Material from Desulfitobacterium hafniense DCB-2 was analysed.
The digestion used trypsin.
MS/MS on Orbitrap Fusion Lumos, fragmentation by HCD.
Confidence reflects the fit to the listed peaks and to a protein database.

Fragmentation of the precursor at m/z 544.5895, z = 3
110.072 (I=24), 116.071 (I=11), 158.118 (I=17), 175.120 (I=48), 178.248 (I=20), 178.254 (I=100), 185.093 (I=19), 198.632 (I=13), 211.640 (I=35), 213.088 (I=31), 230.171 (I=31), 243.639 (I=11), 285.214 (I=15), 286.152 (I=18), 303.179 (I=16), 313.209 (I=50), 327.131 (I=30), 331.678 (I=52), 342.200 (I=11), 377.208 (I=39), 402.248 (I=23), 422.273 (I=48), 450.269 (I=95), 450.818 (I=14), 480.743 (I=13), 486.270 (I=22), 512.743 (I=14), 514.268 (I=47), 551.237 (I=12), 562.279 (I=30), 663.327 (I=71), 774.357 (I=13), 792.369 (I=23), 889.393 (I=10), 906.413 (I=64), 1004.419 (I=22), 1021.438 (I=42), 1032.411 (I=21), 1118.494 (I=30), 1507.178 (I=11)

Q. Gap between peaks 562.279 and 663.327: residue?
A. The observed gap, 101.048, agrees with the residue mass of threonine (T), 101.048.

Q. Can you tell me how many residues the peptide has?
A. Residue count: 11.

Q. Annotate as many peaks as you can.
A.
175.12: y1
303.18: y2
402.25: y3
562.28: y4
663.33: y5
792.37: y6
906.41: y7
1021.44: y8
1118.49: y9
377.21: b1
514.27: b2
286.15: y2-NH3
774.36: y6-H2O
889.39: y7-NH3
1004.42: y8-NH3
551.24: y9-NH3 2+
450.27: b2-CH4SO
486.27: a2
185.09: internal PD-CO
213.09: internal PD
327.13: internal PDN
110.07: H immonium
230.17: whole tag

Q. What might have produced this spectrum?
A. [TMT6plex]-M[Oxidation]HPDNETC[Carbamidomethyl]VQR
Probability correct: 99%
Next best: none

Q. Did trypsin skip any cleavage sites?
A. Zero.

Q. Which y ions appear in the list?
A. y1, y2, y3, y4, y5, y6, y7, y8 and y9.

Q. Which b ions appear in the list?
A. b1 and b2.

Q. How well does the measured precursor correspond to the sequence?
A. The error is +4.4 ppm relative to the theoretical m/z of 544.5871.